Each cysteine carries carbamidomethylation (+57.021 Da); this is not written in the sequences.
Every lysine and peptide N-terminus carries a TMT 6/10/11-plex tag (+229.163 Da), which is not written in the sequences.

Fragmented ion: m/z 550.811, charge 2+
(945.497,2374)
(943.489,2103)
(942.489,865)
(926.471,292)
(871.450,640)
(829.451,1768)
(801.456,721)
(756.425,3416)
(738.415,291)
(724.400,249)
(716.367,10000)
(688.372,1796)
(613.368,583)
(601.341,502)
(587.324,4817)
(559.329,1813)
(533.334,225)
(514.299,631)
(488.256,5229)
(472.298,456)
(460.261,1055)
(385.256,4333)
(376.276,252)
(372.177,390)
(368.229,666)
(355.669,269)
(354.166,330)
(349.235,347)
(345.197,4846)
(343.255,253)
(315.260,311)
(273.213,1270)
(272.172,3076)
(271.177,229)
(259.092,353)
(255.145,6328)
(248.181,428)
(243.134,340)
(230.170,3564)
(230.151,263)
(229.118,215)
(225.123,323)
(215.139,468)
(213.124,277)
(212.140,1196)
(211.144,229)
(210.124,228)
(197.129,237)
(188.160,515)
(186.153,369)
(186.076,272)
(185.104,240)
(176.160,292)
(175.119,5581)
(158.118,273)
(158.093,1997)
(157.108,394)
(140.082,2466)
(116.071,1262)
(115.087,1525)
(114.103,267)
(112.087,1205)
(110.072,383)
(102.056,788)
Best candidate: DE(+14.02)VELPR
Match probability: 90%
Other contenders: -
Elemental formula: C45[13C]4H82N11[15N]O16; Calculated monoisotopic mass: 1099.6076 Da; Explained intensity: 76%; Bond coverage: 6 of 6; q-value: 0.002; Protein match: Titin (Ttn, A2ASS6); Residues: 25407-25413; Measured neutral mass: 1099.607 Da
Identified fragments: 175.119 y1 | 272.172 y2 | 385.256 y3 | 514.299 y4 | 613.368 y5 | 756.425 y6 | 345.197 b1 | 488.256 b2 | 587.324 b3 | 716.367 b4 | 829.451 b5 | 157.108 y1-H2O | 158.093 y1-NH3 | 255.145 y2-NH3 | 368.229 y3-NH3 | 738.415 y6-H2O | 460.261 a2 | 559.329 a3 | 688.372 a4 | 801.456 a5 | 211.144 internal LP | 215.139 internal E(+14.02)V-CO | 225.123 internal E(+14.02)V-H2O | 229.118 internal VE | 243.134 internal E(+14.02)V | 354.166 internal E(+14.02)VE-H2O | 372.177 internal E(+14.02)VE | 102.056 E immonium | 112.087 R-NH3 immonium | 230.170 whole tag

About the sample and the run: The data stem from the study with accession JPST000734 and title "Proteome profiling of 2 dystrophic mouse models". The sample was sourced from Mus musculus. Recorded for this sample: strain: C57BL/6 background; material: tibialis anterior muscle; health: mixed: healthy and Duchenne muscular dystrophy models; multiplexed genotypes: wild type, mdx, mdx52 (3 mice each); fraction: IEF fraction 32. The proteins underwent trypsin digestion. Mass spectrometer Q Exactive, fragmentation HCD.